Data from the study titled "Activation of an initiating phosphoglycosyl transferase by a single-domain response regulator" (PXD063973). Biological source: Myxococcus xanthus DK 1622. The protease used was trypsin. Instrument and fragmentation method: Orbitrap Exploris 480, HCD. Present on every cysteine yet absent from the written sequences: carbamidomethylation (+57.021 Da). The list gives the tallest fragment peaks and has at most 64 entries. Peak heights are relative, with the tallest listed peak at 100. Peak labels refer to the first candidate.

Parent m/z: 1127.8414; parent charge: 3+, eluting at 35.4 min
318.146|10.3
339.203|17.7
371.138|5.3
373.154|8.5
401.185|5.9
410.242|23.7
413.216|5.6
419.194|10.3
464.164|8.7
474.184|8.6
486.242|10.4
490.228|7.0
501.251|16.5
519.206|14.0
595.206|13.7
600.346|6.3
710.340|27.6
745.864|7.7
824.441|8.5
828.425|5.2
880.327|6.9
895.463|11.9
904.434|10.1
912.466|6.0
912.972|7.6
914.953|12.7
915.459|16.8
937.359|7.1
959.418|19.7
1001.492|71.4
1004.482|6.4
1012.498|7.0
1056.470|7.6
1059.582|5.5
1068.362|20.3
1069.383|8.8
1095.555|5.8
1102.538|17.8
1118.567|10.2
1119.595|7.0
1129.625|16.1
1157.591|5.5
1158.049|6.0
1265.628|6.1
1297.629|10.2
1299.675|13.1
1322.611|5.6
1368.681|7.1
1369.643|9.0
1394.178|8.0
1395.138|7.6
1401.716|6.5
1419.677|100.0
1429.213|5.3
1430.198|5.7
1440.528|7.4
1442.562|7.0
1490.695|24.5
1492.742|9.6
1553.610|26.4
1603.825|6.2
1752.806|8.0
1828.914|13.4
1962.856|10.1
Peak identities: 904.43: y9, 1001.49: y10 +P, 501.25: y10^2, 1102.54: y11 +T, 1322.61: y13 +GY, 1419.68: y14 +P, 710.34: y14^2, 1490.70: y15 +A, 745.86: y15^2, 1603.83: y16 +I, 1828.91: y18 +PQ, 914.95: y18^2, 1157.59: y22^2, 1394.18: y27^2, 464.16: b5, 595.21: b6 +M, 880.33: b9 +PGM, 1068.36: b11 +GM, 1440.53: b14 +PM[+15.9949]Q, 1553.61: b15 +L, 1962.86: b19, 318.15: int PGY, 339.20: int QLP, 373.15: int PM[+15.9949]Q, 410.24: int PQIA, 419.19: int PGYT, 474.18: int PGMGM, 486.24: int PM[+15.9949]QL, 915.46: y18^2 iso1
Top candidate: MMSGGMPGMGMPM[+15.9949]QLPQIAPGYTPPMGQAAMAK (0.60) or MMSGGMPGMGM[+15.9949]PMQLPQIAPGYTPPMGQAAMAK (0.20) or MMSGGMPGM[+15.9949]GMPMQLPQIAPGYTPPMGQAAMAK (0.05)
Organism: Myxococcus xanthus; Measured neutral mass: 3380.502 Da